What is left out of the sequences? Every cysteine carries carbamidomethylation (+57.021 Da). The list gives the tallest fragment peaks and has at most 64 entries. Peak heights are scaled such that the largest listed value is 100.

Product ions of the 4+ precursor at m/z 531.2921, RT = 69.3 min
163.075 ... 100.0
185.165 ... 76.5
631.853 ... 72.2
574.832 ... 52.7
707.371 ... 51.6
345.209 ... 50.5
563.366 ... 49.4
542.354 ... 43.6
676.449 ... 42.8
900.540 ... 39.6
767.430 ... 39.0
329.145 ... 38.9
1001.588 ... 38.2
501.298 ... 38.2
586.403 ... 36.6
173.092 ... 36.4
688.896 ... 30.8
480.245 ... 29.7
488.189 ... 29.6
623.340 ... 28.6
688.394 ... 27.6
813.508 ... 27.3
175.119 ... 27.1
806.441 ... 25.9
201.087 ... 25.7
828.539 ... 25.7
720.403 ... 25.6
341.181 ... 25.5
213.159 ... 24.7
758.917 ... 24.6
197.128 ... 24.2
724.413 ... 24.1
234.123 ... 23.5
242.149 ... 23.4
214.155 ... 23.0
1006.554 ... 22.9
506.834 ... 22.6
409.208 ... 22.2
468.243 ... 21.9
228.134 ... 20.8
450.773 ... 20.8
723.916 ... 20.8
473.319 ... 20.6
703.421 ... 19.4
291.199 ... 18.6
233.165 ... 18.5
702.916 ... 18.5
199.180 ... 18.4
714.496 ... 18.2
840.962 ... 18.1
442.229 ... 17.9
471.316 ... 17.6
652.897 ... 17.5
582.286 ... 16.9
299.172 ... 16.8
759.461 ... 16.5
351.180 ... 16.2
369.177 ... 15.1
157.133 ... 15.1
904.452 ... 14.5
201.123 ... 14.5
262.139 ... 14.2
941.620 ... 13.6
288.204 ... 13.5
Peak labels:
- 175.119: y1 +R
- 288.204: y2 +L
- 563.366: y4 +FK
- 676.449: y5 +I
- 813.508: y6 +H
- 900.540: y7 +S
- 450.773: y7^2
- 1001.588: y8 +T
- 501.298: y8^2
- 574.832: y9^2 +F
- 631.853: y10^2 +N
- 688.394: y11^2 +L
- 723.916: y12^2 +A
- 767.430: y13^2 +S
- 840.962: y14^2 +F
- 201.087: b2 +AE
- 329.145: b3 +Q
- 442.229: b4 +I
- 623.340: y10-17^2
- 758.917: y13-17^2
- 173.092: a2
- 299.172: int. ALN
- 688.896: y11^2 iso1
- 724.413: y12^2 iso1
Best match: AEQIFSALNFTSHIFKLR (almost certain)
Calculated mass: 2121.1371 Da
Precursor mass error: +1.0 ppm
Bonds covered: 15 of 17
Taxon: Drosophila melanogaster
Observed mass: 2121.139 Da
Order not shown by the fragments: A1-E2, F15-K16

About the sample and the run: Taxonomy: Drosophila melanogaster. Conditions of this sample: material: ovary; genotype: transgenic Zucchini-TurboID; treatment: bait: Zucchini-TurboID; extract: streptavidin-enriched biotinylated peptides. The digestion used trypsin. The peptide ions were fragmented by HCD; the mass spectrometer was Orbitrap Eclipse.